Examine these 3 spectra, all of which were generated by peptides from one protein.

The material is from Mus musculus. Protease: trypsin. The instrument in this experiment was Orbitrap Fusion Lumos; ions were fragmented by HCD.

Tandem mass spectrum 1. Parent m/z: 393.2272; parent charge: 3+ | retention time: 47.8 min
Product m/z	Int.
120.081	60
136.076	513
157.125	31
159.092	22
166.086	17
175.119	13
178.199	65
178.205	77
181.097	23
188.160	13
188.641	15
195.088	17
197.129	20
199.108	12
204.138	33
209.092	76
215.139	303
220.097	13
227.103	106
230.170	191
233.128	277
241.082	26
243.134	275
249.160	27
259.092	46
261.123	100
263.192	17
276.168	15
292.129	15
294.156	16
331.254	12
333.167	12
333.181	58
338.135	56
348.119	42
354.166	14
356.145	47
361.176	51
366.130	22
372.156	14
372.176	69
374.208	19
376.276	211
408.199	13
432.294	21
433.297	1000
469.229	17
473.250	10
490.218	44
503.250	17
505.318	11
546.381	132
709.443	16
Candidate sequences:
1. LEEPYLGK[TMT6plex]	99%
Annotation:
m/z 136.076: imm Y
m/z 188.641: y1^2
m/z 199.108: int. EP-CO
m/z 209.092: int. EP-H2O
m/z 215.139: a2
m/z 227.103: int. EP
m/z 230.170: intact tag
m/z 233.128: int. PY-CO
m/z 241.082: int. EE-H2O
m/z 243.134: b2
m/z 259.092: int. EE
m/z 261.123: int. PY
m/z 338.135: int. EEP-H2O
m/z 354.166: b3-H2O
m/z 356.145: int. EEP
m/z 372.176: b3
m/z 374.208: int. PYL
m/z 376.276: y1
m/z 433.297: y2
m/z 469.229: b4
m/z 503.250: int. EPYL
m/z 546.381: y3
m/z 709.443: y4

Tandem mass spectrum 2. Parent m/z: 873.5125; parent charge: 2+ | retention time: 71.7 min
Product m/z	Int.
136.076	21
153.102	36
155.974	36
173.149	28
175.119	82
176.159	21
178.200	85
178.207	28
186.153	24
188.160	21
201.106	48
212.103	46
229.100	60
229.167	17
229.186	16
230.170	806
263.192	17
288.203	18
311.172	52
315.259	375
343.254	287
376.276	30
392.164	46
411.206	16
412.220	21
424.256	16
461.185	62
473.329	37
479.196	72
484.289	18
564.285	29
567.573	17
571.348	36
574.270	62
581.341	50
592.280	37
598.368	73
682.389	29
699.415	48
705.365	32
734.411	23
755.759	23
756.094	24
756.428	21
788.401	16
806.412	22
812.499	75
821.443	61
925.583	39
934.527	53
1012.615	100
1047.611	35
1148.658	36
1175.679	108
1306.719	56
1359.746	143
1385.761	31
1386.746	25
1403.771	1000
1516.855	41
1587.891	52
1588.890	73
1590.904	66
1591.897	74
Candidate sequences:
1. [TMT6plex]-IPMYSIITPNVLR	99%
Annotation:
m/z 136.076: imm Y
m/z 175.119: y1
m/z 201.106: int. PM-CO
m/z 212.103: int. PN
m/z 229.100: int. PM
m/z 230.170: intact tag
m/z 288.203: y2
m/z 311.172: int. PNV
m/z 315.259: a1
m/z 343.254: b1
m/z 392.164: int. PMY
m/z 412.220: int. TPNV
m/z 424.256: int. PNVL
m/z 479.196: int. PMYS
m/z 484.289: y4-NH3
m/z 571.348: b3
m/z 581.341: y5-NH3
m/z 592.280: int. PMYSI
m/z 598.368: y5
m/z 682.389: y6-NH3
m/z 699.415: y6
m/z 705.365: int. PMYSII
m/z 734.411: b4
m/z 812.499: y7
m/z 821.443: b5
m/z 925.583: y8
m/z 934.527: b6
m/z 1012.615: y9
m/z 1047.611: b7
m/z 1148.658: b8
m/z 1175.679: y10
m/z 1306.719: y11
m/z 1359.746: b10
m/z 1385.761: y12-H2O
m/z 1386.746: y12-NH3
m/z 1403.771: y12

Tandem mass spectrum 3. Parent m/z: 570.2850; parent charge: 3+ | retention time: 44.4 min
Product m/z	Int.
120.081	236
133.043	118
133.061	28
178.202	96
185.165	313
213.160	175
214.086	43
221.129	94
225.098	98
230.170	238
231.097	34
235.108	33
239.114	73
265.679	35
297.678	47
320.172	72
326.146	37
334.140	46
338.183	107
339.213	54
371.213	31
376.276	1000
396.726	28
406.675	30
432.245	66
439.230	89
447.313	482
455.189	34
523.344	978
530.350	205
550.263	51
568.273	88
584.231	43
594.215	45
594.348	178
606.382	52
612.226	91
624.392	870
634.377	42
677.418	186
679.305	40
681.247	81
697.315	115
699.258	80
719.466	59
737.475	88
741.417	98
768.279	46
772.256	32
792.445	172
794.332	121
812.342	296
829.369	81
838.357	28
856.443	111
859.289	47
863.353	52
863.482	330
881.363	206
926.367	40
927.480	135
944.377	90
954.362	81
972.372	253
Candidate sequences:
1. ISHTEEDC[Carbamidomethyl]LTFK[TMT6plex]	99%
Annotation:
m/z 120.081: imm F
m/z 133.043: imm C(cam)
m/z 225.098: int. SH
m/z 230.170: intact tag
m/z 231.097: int. TE
m/z 239.114: int. HT
m/z 320.172: b3-H2O
m/z 326.146: int. SHT
m/z 338.183: b3
m/z 376.276: y1
m/z 406.675: b7^2
m/z 439.230: b4
m/z 455.189: int. SHTE
m/z 523.344: y2
m/z 550.263: b5-H2O
m/z 568.273: b5
m/z 606.382: y3-H2O
m/z 624.392: y3
m/z 679.305: b6-H2O
m/z 697.315: b6
m/z 719.466: y4-H2O
m/z 737.475: y4
m/z 794.332: b7-H2O
m/z 812.342: b7
m/z 944.377: a8
m/z 954.362: b8-H2O
m/z 972.372: b8

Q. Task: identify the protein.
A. Complement C3 (C3, P01027).